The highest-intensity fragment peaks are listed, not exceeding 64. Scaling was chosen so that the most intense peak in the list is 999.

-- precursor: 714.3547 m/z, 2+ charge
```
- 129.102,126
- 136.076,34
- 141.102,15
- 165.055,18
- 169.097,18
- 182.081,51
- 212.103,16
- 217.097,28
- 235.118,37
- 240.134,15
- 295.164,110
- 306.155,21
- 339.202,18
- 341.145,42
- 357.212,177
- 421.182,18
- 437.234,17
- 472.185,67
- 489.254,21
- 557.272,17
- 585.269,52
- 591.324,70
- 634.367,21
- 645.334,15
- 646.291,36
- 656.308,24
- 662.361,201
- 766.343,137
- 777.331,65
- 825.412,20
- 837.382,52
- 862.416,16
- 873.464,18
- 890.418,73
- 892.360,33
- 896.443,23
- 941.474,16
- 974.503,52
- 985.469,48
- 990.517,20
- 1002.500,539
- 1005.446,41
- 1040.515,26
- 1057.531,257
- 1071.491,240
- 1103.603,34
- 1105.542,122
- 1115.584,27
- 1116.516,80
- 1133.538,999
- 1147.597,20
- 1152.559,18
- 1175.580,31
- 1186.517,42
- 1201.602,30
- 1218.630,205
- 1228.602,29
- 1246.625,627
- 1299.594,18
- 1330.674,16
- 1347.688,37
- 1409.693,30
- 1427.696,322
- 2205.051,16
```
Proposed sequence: KIDPHAPNEMLY [99%]
Modifications: none
Formula: C64H98N16O19S
Precursor error: +2.4 ppm
Explained intensity: 81%
Bond coverage: 9 of 11
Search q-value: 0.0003
Protein: Glutathione S-transferase LANCL1 (LANCL1, O43813)
Protein positions: 142-153
Protein's organism: Homo sapiens
Neutral mass: 1426.695 Da
Stretches of unproven order: P4-H5, P7-N8
Peak assignments:
| m/z | ion |
|---|---|
| 182.081 | y1 |
| 295.164 | y2 |
| 766.343 | y6 |
| 837.382 | y7 |
| 1071.491 | y9 |
| 1186.517 | y10 |
| 1299.594 | y11 |
| 357.212 | b3 |
| 591.324 | b5 |
| 662.361 | b6 |
| 873.464 | b8 |
| 437.234 | b8++ |
| 1002.500 | b9 |
| 1133.538 | b10 |
| 1246.625 | b11 |
| 339.202 | b3-H2O |
| 645.334 | b6-NH3 |
| 985.469 | b9-NH3 |
| 1116.516 | b10-NH3 |
| 1228.602 | b11-H2O |
| 634.367 | a6 |
| 974.503 | a9 |
| 1105.542 | a10 |
| 1218.630 | a11 |
| 1427.696 | precursor |
| 141.102 | internal-AP-CO |
| 169.097 | internal-AP |
| 212.103 | internal-PN |
| 235.118 | internal-PH |
| 306.155 | internal-PHA |
| 341.145 | internal-PNE |
| 421.182 | internal-DPHA |
| 472.185 | internal-PNEM |
| 585.269 | internal-PNEML |
| 646.291 | internal-PHAPNE |
| 136.076 | Imm-Y |

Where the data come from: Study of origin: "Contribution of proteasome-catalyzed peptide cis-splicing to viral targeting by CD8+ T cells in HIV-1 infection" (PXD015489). The specimen is from Homo sapiens. Experimental condition: strain: C8166; material: T cell line cells; treatment: uninfected; extract: HLA class I-bound peptides (W6/32 immunoprecipitation). Enzyme field: none; sample not digested. Spectra were acquired on Orbitrap Fusion Lumos.